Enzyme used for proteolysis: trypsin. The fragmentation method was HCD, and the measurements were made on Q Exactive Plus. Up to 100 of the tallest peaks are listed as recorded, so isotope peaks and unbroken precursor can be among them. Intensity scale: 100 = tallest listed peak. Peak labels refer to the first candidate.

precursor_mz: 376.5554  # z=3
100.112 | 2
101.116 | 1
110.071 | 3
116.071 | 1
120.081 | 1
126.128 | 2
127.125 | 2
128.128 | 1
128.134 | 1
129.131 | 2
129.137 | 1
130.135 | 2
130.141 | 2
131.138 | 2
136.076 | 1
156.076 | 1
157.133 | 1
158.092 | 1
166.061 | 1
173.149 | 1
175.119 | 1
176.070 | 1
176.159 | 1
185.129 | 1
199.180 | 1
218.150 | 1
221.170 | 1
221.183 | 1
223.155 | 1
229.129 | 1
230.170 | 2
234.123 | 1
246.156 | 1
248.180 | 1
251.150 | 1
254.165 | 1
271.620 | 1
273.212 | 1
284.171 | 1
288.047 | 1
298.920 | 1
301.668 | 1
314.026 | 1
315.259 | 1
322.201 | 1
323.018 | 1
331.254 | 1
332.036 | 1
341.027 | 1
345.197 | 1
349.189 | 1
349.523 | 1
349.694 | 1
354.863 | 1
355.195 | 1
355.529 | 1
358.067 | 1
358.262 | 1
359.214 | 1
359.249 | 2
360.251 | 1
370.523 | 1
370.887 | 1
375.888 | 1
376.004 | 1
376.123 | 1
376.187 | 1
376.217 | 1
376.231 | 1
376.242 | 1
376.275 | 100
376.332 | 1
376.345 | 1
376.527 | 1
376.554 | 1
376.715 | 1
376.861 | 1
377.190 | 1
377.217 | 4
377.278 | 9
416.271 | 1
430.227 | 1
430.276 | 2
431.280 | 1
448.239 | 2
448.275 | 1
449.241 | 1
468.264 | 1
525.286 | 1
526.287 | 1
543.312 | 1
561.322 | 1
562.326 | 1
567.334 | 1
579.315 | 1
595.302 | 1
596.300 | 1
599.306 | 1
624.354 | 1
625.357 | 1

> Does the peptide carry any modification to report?
Yes, the peptide has a TMT 6/10/11-plex tag on the N-terminus and dioxidation on W1.

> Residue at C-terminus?
Arginine (R)

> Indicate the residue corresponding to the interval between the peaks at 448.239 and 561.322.
Gap 113.083: leucine or isoleucine (L/I), residue mass 113.084.

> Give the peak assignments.
  110.071 Imm-H
  126.128 tag reporter
  127.125 tag reporter
  129.131 tag reporter
  230.170 whole tag
  430.276 y4
  131.138 tag reporter
  448.239 b1
  130.135 tag reporter
  130.141 tag reporter
  175.119 y1
  128.134 tag reporter
  561.322 b2
  284.171 y5²⁺
  431.280 y4 iso1
  158.092 y1-NH3
  128.128 tag reporter
  449.241 b1 iso1
  229.129 y2-NH3
  349.694 b3²⁺
  567.334 y5
  562.326 b2 iso1
  468.264 b6-H2O²⁺
  246.156 y2
  376.554 p³⁺
  543.312 b2-H2O
  129.137 tag reporter

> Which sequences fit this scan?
{"(tmt)-W(diox)LHALAR": "90%"}

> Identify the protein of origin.
Transcriptional regulator (DQK91_16020, A0A6P1ZCQ5), residues 49 to 55 (not unique: other genes encoding it, 1).

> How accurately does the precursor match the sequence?
Theoretical m/z 376.5556; mass error -0.6 ppm.